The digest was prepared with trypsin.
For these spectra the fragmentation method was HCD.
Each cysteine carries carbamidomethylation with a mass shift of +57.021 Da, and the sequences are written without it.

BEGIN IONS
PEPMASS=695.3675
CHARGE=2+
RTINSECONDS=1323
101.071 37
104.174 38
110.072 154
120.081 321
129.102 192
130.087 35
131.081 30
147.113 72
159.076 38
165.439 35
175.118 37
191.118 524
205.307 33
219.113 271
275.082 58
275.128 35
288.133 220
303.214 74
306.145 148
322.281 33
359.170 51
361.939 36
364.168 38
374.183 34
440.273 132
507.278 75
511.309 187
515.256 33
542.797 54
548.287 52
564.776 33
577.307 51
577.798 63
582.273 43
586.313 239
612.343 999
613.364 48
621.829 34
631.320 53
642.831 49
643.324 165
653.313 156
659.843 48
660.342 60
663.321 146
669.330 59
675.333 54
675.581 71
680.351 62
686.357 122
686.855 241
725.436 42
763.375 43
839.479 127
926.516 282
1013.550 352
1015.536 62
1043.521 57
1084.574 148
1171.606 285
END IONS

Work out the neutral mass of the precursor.
1388.720 Da, where the mass equals 2 times (m/z − 1.00728).

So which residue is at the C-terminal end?
Lysine, i.e. K.

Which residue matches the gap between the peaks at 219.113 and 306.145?
The distance between the peaks is 87.032, which fits the residue mass of serine (S), 87.032.

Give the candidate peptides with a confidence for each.
AFSASSNLTAHRK, almost certain, 99%

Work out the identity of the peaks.
mz,ion
147.113,y1
303.214,y2
440.273,y3
511.309,y4
725.436,y6
839.479,y7
926.516,y8
1013.550,y9
507.278,y9++
542.797,y10++
586.313,y11++
659.843,y12++
219.113,b2
306.145,b3
129.102,y1-H2O
130.087,y1-NH3
577.307,y11-H2O++
577.798,y11-NH3++
288.133,b3-H2O
359.170,b4-H2O
191.118,a2
686.357,p-H2O++
686.855,p-NH3++
131.081,int(SA-CO)
159.076,int(SA)
110.072,immonium H
120.081,immonium F
660.342,y12++ M+1

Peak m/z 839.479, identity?
m/z 839.479 is identified as y7, representing the last 7 residues (NLTAHRK), charge 1+.

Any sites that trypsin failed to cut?
1, on the C-terminal side of R12.